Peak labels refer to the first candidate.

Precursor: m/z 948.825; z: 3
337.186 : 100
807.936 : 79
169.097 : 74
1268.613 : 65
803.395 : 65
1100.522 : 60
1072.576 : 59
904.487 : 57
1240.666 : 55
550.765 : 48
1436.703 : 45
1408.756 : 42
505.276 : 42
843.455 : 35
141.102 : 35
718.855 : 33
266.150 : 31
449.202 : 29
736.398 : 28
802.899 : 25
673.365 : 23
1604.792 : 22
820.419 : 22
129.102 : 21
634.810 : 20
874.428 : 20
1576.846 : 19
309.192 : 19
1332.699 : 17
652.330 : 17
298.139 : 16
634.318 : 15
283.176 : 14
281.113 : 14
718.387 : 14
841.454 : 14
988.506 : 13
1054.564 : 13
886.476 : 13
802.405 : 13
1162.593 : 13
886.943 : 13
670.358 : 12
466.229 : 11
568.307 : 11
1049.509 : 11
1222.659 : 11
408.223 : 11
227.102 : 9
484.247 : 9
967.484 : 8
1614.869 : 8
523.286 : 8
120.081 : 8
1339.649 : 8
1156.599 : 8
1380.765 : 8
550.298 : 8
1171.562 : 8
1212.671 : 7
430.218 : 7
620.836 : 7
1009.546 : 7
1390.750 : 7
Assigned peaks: 281.113 (y2 +FD); 449.202 (y4 +PA); 803.395 (y7 +PKE); 874.428 (y8 +A); 1100.522 (y10 +PE); 550.765 (y10 2+); 1171.562 (y11 +A); 1268.613 (y12 +P); 634.810 (y12 2+); 1339.649 (y13 +A); 1436.703 (y14 +P); 718.855 (y14 2+); 1604.792 (y16 +PA); 802.899 (y16 2+); 886.943 (y18 2+ +PA); 568.307 (b6); 736.398 (b8 +PA); 904.487 (b10 +PA); 1072.576 (b12 +PA); 1240.666 (b14 +PA); 620.836 (b14 2+); 1408.756 (b16 +PA); 1576.846 (b18 +PA); 550.298 (b6-H2O); 718.387 (b8-H2O); 408.223 (b9-H2O 2+); 886.476 (b10-H2O); 1054.564 (b12-H2O); 1222.659 (b14-H2O); 1390.750 (b16-H2O); 1212.671 (a14); 1380.765 (a16); 141.102 (internal PA-CO); 169.097 (internal PA); 227.102 (internal PE); 266.150 (internal PAP); 298.139 (internal APE); 337.186 (internal PAPA); 466.229 (internal PAPEA); 505.276 (internal PAPAPA); 523.286 (internal PEAPK); 652.330 (internal PEAPKE); 670.358 (internal PKEPAF); 120.081 (imm(F))
Proposed sequence: EAAKPAPAPAPAPAPAPAPAPEAPKEPAFD, probability 90%
Calculated monoisotopic mass: 2843.4494 Da
Explained intensity: 77%
Backbone bonds with an ion: 14 of 29
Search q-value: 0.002
Observed mass: 2843.453 Da
Residues the ladder does not order: E1-A6, P7-A8, P9-A10, P11-A12, P13-A14, P15-A16, P21-E22, P24-E26, P27-A28, F29-D30

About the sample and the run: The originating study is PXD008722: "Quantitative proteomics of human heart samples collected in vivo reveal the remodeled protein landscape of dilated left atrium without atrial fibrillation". The sample was sourced from Homo sapiens. The sample: material: right atrium biopsy; clinical group: mitral valve regurgitation; fraction: 10. The protease here was trypsin. The instrument in this experiment was Q Exactive; ions were fragmented by HCD.